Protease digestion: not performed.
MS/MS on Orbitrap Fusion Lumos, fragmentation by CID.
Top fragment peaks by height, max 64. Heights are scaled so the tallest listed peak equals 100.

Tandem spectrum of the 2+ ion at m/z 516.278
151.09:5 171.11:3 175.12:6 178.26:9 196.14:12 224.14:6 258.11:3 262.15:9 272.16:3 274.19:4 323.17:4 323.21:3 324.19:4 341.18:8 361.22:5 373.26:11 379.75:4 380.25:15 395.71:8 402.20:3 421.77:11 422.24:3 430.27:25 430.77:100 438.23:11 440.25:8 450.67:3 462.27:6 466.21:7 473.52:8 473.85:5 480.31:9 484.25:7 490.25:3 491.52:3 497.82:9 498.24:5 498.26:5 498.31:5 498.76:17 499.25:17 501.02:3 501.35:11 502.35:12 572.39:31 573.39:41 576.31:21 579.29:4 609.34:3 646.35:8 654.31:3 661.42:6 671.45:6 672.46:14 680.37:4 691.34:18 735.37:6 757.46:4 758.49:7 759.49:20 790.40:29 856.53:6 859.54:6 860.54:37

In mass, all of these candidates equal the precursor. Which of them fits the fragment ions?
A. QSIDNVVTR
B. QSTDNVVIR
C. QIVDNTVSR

C
Matched b and y ions by option: 1 for A, 1 for B and 8 for C.

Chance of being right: 99%
Ion assignments: y7 (790.40); y5 (576.31); y6 (691.34); b4-H2O (438.23); y2 (262.15); y7^2 (395.71); y4 (462.27); b2-H2O (224.14); y1 (175.12); y3 (361.22); b3-NH3 (324.19); b6-NH3 (654.31); b3-H2O (323.21)
Further peaks fit a co-eluting peptide: AVTSVAKVVR (2+), giving b2 (171.11); b3 (272.16); y2 (274.19); y3 (373.26); y4 (501.35); y5 (572.39); y6 (671.45); y7 (758.49); y8 (859.54)